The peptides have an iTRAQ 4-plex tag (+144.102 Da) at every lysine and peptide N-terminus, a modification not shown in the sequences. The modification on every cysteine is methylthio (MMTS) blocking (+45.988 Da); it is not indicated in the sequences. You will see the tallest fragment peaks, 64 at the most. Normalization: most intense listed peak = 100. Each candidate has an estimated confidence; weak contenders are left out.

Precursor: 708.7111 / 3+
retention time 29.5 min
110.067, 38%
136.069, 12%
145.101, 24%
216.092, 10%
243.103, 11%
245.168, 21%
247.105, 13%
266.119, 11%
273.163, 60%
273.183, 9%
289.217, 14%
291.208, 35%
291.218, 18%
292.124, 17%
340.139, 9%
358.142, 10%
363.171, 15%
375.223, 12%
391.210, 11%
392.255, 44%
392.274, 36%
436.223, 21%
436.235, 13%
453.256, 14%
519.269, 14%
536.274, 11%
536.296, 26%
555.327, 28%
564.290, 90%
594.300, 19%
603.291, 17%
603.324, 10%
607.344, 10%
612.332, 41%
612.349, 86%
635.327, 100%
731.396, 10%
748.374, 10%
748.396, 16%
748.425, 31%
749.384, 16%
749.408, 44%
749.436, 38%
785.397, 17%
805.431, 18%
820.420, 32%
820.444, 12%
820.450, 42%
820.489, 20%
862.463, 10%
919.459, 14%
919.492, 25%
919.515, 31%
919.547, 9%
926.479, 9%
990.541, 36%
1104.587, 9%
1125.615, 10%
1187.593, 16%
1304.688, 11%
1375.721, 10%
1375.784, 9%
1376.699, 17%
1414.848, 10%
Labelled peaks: 291.218 -> y1 +K | 392.255 -> y2 +T | 555.327 -> y3 +Y | 612.349 -> y4 +G | 749.408 -> y5 +H | 820.444 -> y6 +A | 919.515 -> y7 +V | 603.324 -> y10++ +ANT | 1376.699 -> y13 +GGG | 926.479 -> y17++ | 273.163 -> b1 +Q | 436.235 -> b2 +Y | 564.290 -> b3 +Q | 635.327 -> b4 +A | 748.425 -> b5 +L | 805.431 -> b6 +G | 862.463 -> b7 +G | 919.459 -> b8 +G | 1304.688 -> b12 | 1375.721 -> b13 +A | 785.397 -> b15++ +HG | 731.396 -> b5-NH3 | 1187.593 -> b11-H2O | 748.374 -> b14-NH3++ | 536.296 -> a3
Putative IDs:
1. QYQALGGGANTVAHGYTK: high, 99%
PTMs: only the fixed ones
Elemental formula: C88[13C]6H146N26[15N]2O28
Calculated mass: 2123.1003 Da
Mass error: +5.2 ppm
Explained intensity: 50%
Bonds covered: 15 of 17
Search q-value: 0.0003
Protein match: Aquaporin PIP1-1 (PIP1-1, P61837)
Position in protein: 157-174
Protein's organism: Arabidopsis thaliana
Neutral mass: 2123.111 Da

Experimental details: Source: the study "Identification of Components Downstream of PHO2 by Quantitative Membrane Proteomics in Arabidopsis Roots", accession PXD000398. The sample is from Arabidopsis thaliana. The sample: material: root; fraction: SCX fraction 48. The proteins underwent trypsin digestion. Note that the instrument was TripleTOF 5600.